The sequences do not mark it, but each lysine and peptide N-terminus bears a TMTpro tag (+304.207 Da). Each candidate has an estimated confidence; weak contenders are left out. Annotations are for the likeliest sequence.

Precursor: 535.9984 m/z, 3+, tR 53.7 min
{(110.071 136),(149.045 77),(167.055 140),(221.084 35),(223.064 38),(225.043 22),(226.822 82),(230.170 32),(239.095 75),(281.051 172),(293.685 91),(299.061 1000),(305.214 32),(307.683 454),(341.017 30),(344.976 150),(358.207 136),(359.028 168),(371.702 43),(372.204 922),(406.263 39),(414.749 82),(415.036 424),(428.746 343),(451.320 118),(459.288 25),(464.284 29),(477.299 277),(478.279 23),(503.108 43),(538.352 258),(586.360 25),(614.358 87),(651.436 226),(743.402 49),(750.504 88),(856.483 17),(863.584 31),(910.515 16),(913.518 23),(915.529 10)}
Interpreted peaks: y1 +K at 451.320; y2 +S at 538.352; y3 +L at 651.436; y4 +V at 750.504; y5 +L at 863.584; b1 +T at 406.263; b2 +A at 477.299; b3 +H at 614.358; b3(2+) at 307.683; b4 +Q(+0.98) at 743.402; b4(2+) at 372.204; b5 +L at 856.483; b5(2+) at 428.746; b6(2+) +V at 478.279; b2-H2O at 459.288; a3 at 586.360; immonium H at 110.071; intact tag at 305.214
Top candidate: TAHQ(+0.98)LVLSK
Posterior probability: 99%
Modifications: deamidation on Q4
Monoisotopic mass: 1604.9747 Da
Precursor mass error: -0.8 ppm
Share of listed intensity explained: 52%
Cleavages seen: 8 of 8
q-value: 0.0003
Measured neutral mass: 1604.973 Da
Order taken from the database: none

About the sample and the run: Digestion enzyme: trypsin. Run on Orbitrap Fusion Lumos.